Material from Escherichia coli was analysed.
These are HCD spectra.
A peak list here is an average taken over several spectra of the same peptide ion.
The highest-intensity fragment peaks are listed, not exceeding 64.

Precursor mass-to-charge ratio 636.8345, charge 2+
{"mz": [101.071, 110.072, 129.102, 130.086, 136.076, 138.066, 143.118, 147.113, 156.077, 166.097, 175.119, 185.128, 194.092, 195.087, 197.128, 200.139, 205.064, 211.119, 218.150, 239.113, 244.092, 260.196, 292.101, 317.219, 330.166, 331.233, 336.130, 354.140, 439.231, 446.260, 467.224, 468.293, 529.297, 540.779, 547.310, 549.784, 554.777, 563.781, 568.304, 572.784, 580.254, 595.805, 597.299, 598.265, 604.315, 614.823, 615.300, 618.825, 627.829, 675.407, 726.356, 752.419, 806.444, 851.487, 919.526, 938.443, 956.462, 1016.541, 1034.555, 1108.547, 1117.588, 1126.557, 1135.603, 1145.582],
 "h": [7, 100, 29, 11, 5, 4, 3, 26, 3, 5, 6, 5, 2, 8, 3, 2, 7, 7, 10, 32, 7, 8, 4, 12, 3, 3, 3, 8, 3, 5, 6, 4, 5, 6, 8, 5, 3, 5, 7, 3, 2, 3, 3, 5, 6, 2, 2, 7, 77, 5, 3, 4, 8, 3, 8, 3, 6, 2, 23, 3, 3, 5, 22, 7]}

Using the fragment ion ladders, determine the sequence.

The precursor at m/z 636.8345 with charge 2+ has a neutral mass of 1271.654 Da.

y series, read from the C-terminus, starting from water plus a proton (19.018):
y1 147.113: +128.095 = K
y2 260.196: +113.083 = L/I
y3 317.219: +57.023 = G
y4 446.260: +129.041 = E
y5 547.310: +101.050 = T
y6 675.407: +128.097 = K
y7 806.444: +131.037 = M
y8 919.526: +113.082 = L/I
y9 1034.555: +115.029 = D
y10 1135.603: +101.048 = T
Between the last y ion and the whole peptide (MH+): 137.06 = H

The b ladder begins at 1.007 (a proton) and is read from the N-terminus:
b2 239.113: +238.106 = tentatively H + T, order unknown
b3 354.140: +115.027 = D
b4 467.224: +113.084 = L/I
b5 598.265: +131.041 = M
b6 726.356: +128.091 = K
b ion 1126.557: +400.201 = an unassigned stretch
The last b ion falls 128.09 short of MH+ minus water, which corresponds to K

With a calculated mass of 1271.654 Da, HTDIMKTEGLK is the matched peptide. The mass differences alone cannot distinguish L from I.

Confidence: 99%
Annotation: 110.072 [imm. H] | 129.102 [y1-H2O] | 130.086 [y1-NH3] | 147.113 [y1] | 211.119 [a2] | 239.113 [b2] | 260.196 [y2] | 317.219 [y3] | 330.166 [int(TDI)] | 336.130 [b3-H2O] | 354.140 [b3] | 439.231 [a4] | 446.260 [y4] | 467.224 [b4] | 529.297 [y5-H2O] | 547.310 [y5] | 554.777 [b10-H2O²⁺] | 563.781 [b10²⁺] | 568.304 [y10²⁺] | 580.254 [b5-H2O] | 598.265 [b5] | 627.829 [parent-H2O²⁺] | 675.407 [y6] | 726.356 [b6] | 806.444 [y7] | 919.526 [y8] | 938.443 [b8-H2O] | 1016.541 [y9-H2O] | 1034.555 [y9] | 1108.547 [b10-H2O] | 1117.588 [y10-H2O] | 1126.557 [b10] | 1135.603 [y10]